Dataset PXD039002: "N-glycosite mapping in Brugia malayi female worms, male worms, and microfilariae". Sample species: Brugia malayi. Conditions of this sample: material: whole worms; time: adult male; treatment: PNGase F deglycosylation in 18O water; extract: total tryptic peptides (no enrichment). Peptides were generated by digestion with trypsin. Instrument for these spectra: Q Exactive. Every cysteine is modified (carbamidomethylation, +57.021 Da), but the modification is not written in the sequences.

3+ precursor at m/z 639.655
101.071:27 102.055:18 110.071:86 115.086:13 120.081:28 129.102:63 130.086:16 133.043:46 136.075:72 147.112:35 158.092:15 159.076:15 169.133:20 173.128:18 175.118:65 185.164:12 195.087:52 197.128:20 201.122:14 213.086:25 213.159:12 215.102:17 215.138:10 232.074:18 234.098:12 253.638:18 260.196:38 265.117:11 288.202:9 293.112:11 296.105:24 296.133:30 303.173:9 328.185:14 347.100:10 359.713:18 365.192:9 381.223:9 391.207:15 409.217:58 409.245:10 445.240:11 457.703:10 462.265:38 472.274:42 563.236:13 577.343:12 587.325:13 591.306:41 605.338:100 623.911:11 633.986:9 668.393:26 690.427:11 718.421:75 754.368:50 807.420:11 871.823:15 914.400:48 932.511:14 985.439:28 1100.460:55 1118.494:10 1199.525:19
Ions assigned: imm. E at 102.055, imm. H at 110.071, imm. C(cam) at 133.043, imm. Y at 136.075, y1-NH3 at 158.092, int GT at 159.076, int PV-CO at 169.133, int SI-CO at 173.128, y1 at 175.118, int VL-CO at 185.164, b2 at 195.087, int PV at 197.128, int SI at 201.122, int VL at 213.159, int VD at 215.102, int TL at 215.138, int AC at 232.074, b5²⁺ at 253.638, int YE-CO at 265.117, y2 at 288.202, int YE at 293.112, b3 at 296.133, b6²⁺ at 303.173, int LVD at 328.185, int DAC at 347.100, b7²⁺ at 359.713, a4 at 381.223, b4-H2O at 391.207, b4 at 409.217, b8²⁺ at 409.245, y4-NH3 at 445.240, y7²⁺ at 457.703, y4 at 462.265, a6 at 577.343, b6-H2O at 587.325, y5 at 591.306, b6 at 605.338, a7 at 690.427, b7 at 718.421, y6 at 754.368, y7 at 914.400, b9 at 932.511, y8 at 985.439, y9 at 1100.460, y10 at 1199.525
Call: HGTLPVLVDACYESSIR - high
PTMs: only the fixed ones
Chemical formula: C83H133N23O27S
Intensity explained: 75%
Bond coverage: 14 of 16
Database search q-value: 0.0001